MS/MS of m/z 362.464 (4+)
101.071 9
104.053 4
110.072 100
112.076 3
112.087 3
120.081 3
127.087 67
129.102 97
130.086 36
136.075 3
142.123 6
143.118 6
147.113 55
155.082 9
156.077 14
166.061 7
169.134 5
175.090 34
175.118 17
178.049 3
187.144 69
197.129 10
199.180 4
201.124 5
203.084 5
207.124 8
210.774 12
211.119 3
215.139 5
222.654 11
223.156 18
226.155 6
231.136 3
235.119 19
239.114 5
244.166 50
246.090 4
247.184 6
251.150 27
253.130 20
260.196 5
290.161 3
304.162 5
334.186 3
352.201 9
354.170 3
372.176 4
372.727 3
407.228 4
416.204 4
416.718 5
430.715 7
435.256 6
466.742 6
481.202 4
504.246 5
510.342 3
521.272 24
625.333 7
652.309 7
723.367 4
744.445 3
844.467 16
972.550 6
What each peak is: y1+ +K = 147.113, y2+ +I = 260.196, y3++ +L = 187.144, y4+ +H = 510.342, y6+ +PH = 744.445, y6++ = 372.727, b2+ +TI = 215.139, b3+ +H = 352.201, y1-H2O+ = 129.102, y1-NH3+ = 130.086, b2-H2O+ = 197.129, b3-H2O+ = 334.186, int. HPH = 372.176, imm(H) = 110.072
Leading candidate: TIHITHPHHLIK
Confidence: 99%
Alternatives: n/a
Modified residues: none
Chemical formula: C67H107N21O15
Calculated monoisotopic mass: 1445.8256 Da
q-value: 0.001
Protein's organism: Bacillus subtilis
Observed mass: 1445.827 Da

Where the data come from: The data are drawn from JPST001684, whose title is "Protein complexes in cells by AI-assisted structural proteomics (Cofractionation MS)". The sample derives from Bacillus subtilis subsp. subtilis str. 168. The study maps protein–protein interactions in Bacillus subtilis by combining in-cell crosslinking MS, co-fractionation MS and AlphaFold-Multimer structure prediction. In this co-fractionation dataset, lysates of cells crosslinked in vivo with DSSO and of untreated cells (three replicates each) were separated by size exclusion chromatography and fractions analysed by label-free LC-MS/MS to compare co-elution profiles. Recorded for this sample: strain: 168. The protein sample was treated with trypsin for digestion. MS used: Q Exactive.